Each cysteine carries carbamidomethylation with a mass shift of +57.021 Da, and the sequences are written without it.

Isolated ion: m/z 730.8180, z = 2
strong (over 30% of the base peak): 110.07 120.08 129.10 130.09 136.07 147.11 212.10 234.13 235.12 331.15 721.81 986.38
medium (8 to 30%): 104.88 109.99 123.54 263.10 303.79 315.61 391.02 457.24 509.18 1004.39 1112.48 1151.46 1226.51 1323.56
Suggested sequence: HPNFDFMDFYK
Estimated probability: 0.99
Lower-ranked matches: none in contention
Mods: none; Formula: C70H89N15O18S; Calculated mass: 1459.6231 Da; Explained intensity: 84%; Bonds covered: 6 of 10; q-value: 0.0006; Protein match: Alanine--glyoxylate aminotransferase (LOC116301113, A0A6P8IH56); Protein positions: 357-367; Neutral mass: 1459.621 Da
Matched peaks:
- 110.07: imm H
- 120.08: imm F
- 129.10: y_1-H2O
- 130.09: y_1-NH3
- 136.07: imm Y
- 147.11: y_1
- 212.10: int. PN
- 235.12: b_2
- 263.10: int. FD
- 331.15: b_3-H2O
- 457.24: y_3
- 721.81: prec-H2O²⁺
- 986.38: b_8-H2O
- 1004.39: b_8
- 1112.48: y_8
- 1151.46: b_9
- 1226.51: y_9
- 1323.56: y_10

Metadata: Sample source (organism): Actinia fragacea. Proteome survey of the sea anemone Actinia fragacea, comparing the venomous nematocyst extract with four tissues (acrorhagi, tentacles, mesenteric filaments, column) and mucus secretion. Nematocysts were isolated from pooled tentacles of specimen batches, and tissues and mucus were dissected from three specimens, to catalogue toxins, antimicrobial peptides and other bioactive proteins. Experimental condition: extract: SDT buffer protein extract, trypsin digest. Peptides were produced with trypsin as the protease. The instrument used was Q Exactive HF.